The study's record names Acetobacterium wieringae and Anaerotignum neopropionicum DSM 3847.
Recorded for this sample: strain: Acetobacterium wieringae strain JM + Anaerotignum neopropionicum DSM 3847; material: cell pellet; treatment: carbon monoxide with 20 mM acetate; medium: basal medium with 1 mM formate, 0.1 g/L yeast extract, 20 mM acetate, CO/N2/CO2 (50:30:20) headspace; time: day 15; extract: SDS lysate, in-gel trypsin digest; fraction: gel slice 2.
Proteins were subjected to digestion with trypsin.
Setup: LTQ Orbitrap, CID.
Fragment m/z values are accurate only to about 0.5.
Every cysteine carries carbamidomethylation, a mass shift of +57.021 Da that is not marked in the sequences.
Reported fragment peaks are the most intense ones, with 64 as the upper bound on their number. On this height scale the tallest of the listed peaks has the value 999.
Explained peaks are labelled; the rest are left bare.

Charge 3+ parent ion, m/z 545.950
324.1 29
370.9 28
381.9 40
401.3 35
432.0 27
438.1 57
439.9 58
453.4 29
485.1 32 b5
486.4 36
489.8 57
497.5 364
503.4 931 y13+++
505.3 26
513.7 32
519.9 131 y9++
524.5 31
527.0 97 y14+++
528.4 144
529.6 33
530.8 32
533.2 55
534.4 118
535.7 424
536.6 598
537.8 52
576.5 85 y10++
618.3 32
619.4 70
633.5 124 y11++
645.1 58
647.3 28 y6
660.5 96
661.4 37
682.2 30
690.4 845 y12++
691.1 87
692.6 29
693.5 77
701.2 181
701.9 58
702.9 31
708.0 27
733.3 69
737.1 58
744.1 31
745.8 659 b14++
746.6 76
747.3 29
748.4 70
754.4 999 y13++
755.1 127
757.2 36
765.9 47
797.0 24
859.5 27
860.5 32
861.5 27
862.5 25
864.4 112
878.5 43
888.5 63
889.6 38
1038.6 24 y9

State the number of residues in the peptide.
Length: 15 residues.

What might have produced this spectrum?
GAQNNLYLDKDTVGK (confidence 99%)

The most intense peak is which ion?
m/z 754.4 is due to y13++, that is, the last 13 residues (QNNLYLDKDTVGK), charge 2+.

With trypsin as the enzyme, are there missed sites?
Uncut after K10; total 1.